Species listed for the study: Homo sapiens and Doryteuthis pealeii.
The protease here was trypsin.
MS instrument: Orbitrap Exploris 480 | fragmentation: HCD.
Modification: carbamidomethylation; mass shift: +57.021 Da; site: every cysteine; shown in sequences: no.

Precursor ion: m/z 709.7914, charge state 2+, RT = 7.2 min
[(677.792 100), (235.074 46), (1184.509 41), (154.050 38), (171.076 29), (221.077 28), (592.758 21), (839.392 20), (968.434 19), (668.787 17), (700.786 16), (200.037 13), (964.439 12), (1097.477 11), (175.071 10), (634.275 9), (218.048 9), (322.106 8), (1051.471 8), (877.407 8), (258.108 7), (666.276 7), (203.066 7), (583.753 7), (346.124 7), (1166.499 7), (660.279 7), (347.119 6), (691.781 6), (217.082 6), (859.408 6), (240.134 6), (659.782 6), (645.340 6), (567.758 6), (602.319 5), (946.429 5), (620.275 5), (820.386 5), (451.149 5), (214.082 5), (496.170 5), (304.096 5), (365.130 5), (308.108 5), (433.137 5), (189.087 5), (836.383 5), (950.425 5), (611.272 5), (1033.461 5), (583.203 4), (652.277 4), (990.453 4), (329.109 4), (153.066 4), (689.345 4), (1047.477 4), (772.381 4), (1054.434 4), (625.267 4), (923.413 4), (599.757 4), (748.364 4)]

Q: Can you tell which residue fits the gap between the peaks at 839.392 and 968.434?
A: A difference of 129.042 is observed; it matches glutamate (E), residue mass 129.043.

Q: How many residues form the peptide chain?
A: Length: 13 residues.

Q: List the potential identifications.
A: SM(+15.99)SEEKKSMGSSD
Estimated probability: 99%
Lower-ranked matches: none found

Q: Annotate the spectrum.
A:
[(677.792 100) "parent-CH4SO 2+", (235.074 46) "b2", (1184.509 41) "y11", (154.050 38) "?", (171.076 29) "b2-CH4SO", (221.077 28) "y2", (592.758 21) "y11 2+", (839.392 20) "y8", (968.434 19) "y9", (668.787 17) "?", (700.786 16) "parent-H2O 2+", (200.037 13) "?", (964.439 12) "?", (1097.477 11) "y10", (175.071 10) "int. SS", (634.275 9) "y12-CH4SO 2+", (218.048 9) "?", (322.106 8) "b3", (1051.471 8) "?", (877.407 8) "?", (258.108 7) "b3-CH4SO", (666.276 7) "y12 2+", (203.066 7) "y2-H2O", (583.753 7) "y11-H2O 2+", (346.124 7) "int. SEE", (1166.499 7) "y11-H2O", (660.279 7) "?", (347.119 6) "y4-H2O", (691.781 6) "?", (217.082 6) "int. SE", (859.408 6) "?", (240.134 6) "?", (659.782 6) "?", (645.340 6) "?", (567.758 6) "?", (602.319 5) "?", (946.429 5) "?", (620.275 5) "?", (820.386 5) "?", (451.149 5) "b4", (214.082 5) "?", (496.170 5) "y5", (304.096 5) "b3-H2O", (365.130 5) "y4", (308.108 5) "y3", (433.137 5) "b4-H2O", (189.087 5) "int. SE-CO", (836.383 5) "b7", (950.425 5) "y9-H2O", (611.272 5) "?", (1033.461 5) "?", (583.203 4) "y6", (652.277 4) "?", (990.453 4) "b9-CH4SO", (329.109 4) "?", (153.066 4) "?", (689.345 4) "?", (1047.477 4) "b10-CH4SO", (772.381 4) "b7-CH4SO", (1054.434 4) "?", (625.267 4) "?", (923.413 4) "b8", (599.757 4) "b11 2+", (748.364 4) "?"]

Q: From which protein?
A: 60 kDa neurofilament protein (Q01240, Doryteuthis pealeii), residues 499 to 511 (shared; other genes: 1).

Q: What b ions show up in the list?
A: b2, b3, b4, b7, b8 and b11.

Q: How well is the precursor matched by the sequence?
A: With a calculated m/z of 709.7923, the error comes to -1.3 ppm.